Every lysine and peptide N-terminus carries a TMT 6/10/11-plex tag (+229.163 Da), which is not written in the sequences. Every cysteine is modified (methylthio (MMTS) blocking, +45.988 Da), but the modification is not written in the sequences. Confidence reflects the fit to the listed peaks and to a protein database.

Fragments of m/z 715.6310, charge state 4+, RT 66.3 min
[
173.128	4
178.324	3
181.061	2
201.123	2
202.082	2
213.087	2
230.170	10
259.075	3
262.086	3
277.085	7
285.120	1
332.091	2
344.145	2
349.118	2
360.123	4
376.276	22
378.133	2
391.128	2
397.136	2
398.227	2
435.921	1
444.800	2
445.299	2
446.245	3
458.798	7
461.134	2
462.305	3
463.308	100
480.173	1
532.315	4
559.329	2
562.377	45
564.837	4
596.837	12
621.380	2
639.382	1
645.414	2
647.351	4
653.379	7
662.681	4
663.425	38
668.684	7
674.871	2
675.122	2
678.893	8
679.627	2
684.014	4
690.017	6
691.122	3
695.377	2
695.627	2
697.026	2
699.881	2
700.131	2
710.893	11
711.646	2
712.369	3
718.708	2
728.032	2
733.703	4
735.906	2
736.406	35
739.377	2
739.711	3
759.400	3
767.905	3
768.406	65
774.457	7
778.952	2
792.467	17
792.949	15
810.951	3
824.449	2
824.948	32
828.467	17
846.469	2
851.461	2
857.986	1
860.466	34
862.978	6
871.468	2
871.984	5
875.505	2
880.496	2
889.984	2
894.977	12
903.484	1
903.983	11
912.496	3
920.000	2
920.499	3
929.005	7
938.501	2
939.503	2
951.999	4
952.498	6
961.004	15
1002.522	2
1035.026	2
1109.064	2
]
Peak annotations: y1 (376.276), y2 (463.308), y3 (562.377), y4 (663.425), y5 (792.467), y6 (939.503), b2 (446.245), b3 (559.329), b4^2 (458.798), b5^2 (532.315), b6^2 (596.837), b7^2 (653.379), b8^2 (710.893), b9^2 (768.406), b10^2 (824.948), b11^2 (860.466), b12^2 (903.983), b13^2 (961.004), y2-18 (445.299), y4-18 (645.414), y5-18 (774.457), y6-64 (875.505), b9-18^2 (759.400), b11-18^2 (851.461), b12-18^2 (894.977), b13-18^2 (951.999), b13-17^2 (952.498), TV-28 internal (173.128), TV internal (201.123), SN internal (202.082), M[Oxidation]E-18 internal (259.075), NM[Oxidation] internal (262.086), M[Oxidation]E internal (277.085), IDD internal (344.145), SNM[Oxidation] internal (349.118), M[Oxidation]ET-18 internal (360.123), M[Oxidation]ET internal (378.133), NM[Oxidation]E internal (391.128), tag ion (230.170)
Suggested sequence: SELKM[Oxidation]EIDDLASNM[Oxidation]ETVSK (high)
Monoisotopic mass: 2858.4862 Da; Precursor mass error: +3.1 ppm; Organism: Mus musculus; Observed mass: 2858.495 Da

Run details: In terms of species, the sample is from Mus musculus. The proteins were cleaved with trypsin. Data acquired on Orbitrap Fusion Lumos.